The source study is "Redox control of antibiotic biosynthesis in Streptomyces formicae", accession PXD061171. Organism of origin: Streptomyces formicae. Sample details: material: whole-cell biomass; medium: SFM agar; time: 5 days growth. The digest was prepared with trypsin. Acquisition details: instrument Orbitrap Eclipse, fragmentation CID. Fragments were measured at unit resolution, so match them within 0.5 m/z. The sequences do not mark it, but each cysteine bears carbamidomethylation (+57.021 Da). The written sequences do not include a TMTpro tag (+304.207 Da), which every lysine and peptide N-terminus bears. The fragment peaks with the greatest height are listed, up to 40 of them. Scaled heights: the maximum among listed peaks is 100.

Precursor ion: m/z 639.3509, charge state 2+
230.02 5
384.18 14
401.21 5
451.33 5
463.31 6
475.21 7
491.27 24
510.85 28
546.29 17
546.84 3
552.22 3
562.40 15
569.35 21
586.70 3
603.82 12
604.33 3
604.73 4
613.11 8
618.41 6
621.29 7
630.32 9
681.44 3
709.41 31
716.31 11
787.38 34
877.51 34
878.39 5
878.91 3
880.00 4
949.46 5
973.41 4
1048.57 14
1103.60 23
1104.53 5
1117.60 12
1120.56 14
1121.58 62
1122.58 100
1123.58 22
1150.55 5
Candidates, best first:
1. WAFPAPER - confident, 99%
Formula: C55[13C]7H89N13[15N]2O14
Calculated monoisotopic mass: 1276.6889 Da
Matched intensity: 41%
Order not shown by the fragments: P4-A5, P6-E7
Identified fragments:
230.02 5 ?
384.18 14 y3-17
401.21 5 y3
451.33 5 ?
463.31 6 a1
475.21 7 ?
491.27 24 b1
510.85 28 ?
546.29 17 ?
546.84 3 ?
552.22 3 y5-17
562.40 15 b2
569.35 21 y5
586.70 3 ?
603.82 12 ?
604.33 3 ?
604.73 4 ?
613.11 8 ?
618.41 6 ?
621.29 7 ?
630.32 9 precursor-18^2
681.44 3 a3
709.41 31 b3
716.31 11 y6
787.38 34 y7
877.51 34 b5
878.39 5 b5+i
878.91 3 ?
880.00 4 ?
949.46 5 ?
973.41 4 ?
1048.57 14 ?
1103.60 23 b7
1104.53 5 b7+i
1117.60 12 ?
1120.56 14 ?
1121.58 62 ?
1122.58 100 ?
1123.58 22 ?
1150.55 5 ?